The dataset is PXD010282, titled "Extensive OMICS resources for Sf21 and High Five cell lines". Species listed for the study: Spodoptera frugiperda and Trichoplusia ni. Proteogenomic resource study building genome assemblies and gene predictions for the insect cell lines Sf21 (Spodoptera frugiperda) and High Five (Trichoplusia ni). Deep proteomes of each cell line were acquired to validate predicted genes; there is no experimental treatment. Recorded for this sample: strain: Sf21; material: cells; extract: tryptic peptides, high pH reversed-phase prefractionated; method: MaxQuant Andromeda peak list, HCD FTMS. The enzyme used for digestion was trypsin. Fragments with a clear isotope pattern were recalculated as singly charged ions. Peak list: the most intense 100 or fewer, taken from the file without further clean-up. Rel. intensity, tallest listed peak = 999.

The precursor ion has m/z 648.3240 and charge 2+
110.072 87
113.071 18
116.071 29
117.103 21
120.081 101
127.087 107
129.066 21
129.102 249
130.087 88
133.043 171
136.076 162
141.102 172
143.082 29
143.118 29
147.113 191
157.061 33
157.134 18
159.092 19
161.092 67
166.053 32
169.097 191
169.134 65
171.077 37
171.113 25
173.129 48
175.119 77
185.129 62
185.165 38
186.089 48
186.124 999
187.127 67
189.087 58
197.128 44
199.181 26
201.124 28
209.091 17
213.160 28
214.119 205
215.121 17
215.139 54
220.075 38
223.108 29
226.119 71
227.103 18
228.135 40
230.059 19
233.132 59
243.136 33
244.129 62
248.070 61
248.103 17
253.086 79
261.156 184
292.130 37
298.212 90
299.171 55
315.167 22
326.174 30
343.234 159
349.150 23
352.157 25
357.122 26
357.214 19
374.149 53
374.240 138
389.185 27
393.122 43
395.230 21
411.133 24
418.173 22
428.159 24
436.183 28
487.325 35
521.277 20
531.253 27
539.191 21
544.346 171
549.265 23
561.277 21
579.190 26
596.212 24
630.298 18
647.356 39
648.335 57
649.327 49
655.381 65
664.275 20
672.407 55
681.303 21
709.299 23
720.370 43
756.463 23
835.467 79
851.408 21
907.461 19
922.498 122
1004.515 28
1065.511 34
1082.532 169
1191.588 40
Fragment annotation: 147.113 is y1, 261.156 is y2, 374.240 is y3, 487.325 is y4, 544.346 is y5, 672.407 is y6, 835.467 is y7, 922.498 is y8, 1082.532 is y9, 214.119 is b2, 374.149 is b3, 129.102 is y1-H2O, 130.087 is y1-NH3, 244.129 is y2-NH3, 357.214 is y3-NH3, 655.381 is y6-NH3, 1065.511 is y9-NH3, 357.122 is b3-NH3, 186.124 is a2, 143.118 is int GL-CO, 171.113 is int GL, 186.089 is int QG, 220.075 is int C[Carbamidomethyl]S-CO, 228.135 is int LN, 230.059 is int C[Carbamidomethyl]S-H2O, 248.070 is int C[Carbamidomethyl]S, 292.130 is int YQ, 299.171 is int QGL, 349.150 is int YQG, 393.122 is int C[Carbamidomethyl]SY-H2O, 411.133 is int C[Carbamidomethyl]SY, 436.183 is int SYQG, 539.191 is int C[Carbamidomethyl]SYQ, 133.043 is imm. C(cam), 136.076 is imm. Y, 187.127 is a2 iso1, 215.121 is b2 iso1
Candidate peptides:
1. NVC[Carbamidomethyl]SYQGLLNK, confident
Mods: carbamidomethylation on C3 | Theoretical neutral mass: 1294.6340 Da | Precursor error: -0.4 ppm | Explained intensity: 58% | Backbone bonds with an ion: 9 of 10 | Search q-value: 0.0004 | Precursor neutral mass: 1294.633 Da | Order taken from the database: N1-V2